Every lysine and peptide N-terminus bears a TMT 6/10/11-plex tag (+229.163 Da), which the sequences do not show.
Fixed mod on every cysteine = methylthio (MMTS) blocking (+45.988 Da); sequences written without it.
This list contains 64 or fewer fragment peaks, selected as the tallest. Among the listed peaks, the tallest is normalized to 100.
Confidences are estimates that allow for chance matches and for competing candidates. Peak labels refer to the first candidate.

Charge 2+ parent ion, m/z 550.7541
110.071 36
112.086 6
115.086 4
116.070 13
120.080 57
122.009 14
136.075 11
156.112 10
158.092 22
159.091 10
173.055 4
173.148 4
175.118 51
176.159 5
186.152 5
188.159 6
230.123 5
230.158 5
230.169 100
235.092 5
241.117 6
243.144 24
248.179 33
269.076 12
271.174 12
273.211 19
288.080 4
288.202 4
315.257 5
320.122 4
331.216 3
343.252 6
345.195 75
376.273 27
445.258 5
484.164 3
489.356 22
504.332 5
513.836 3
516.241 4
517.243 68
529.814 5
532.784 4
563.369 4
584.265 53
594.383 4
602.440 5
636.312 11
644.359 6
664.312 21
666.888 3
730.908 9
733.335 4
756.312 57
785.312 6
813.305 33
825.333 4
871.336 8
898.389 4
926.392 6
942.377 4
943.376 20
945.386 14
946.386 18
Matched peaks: 175.12 y(1) +R; 288.20 y(2) +I; 584.27 y(4) +FC; 756.31 y(6) +GD; 345.20 b(1) +D; 517.24 b(3) +GD; 664.31 b(4) +F; 813.31 b(5) +C; 926.39 b(6) +I; 158.09 y(1)-NH3; 271.17 y(2)-NH3; 636.31 a(4); 785.31 a(5); 898.39 a(6); 173.06 int GD; 320.12 int GDF; 112.09 imm. R-NH3; 120.08 imm. F; 230.17 intact tag
Candidate: DGDFCIR
Match probability: 95%
PTMs: only the fixed ones
Formula: C43[13C]4H74N11[15N]O14S2
Intensity explained: 58%
Cleavages seen: 5 of 6

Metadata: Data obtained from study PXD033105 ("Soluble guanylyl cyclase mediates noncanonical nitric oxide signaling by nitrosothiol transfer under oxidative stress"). Species in the dataset: Mus musculus and Rattus norvegicus. The digesting enzyme was trypsin. Mass spectrometer used: Q Exactive HF.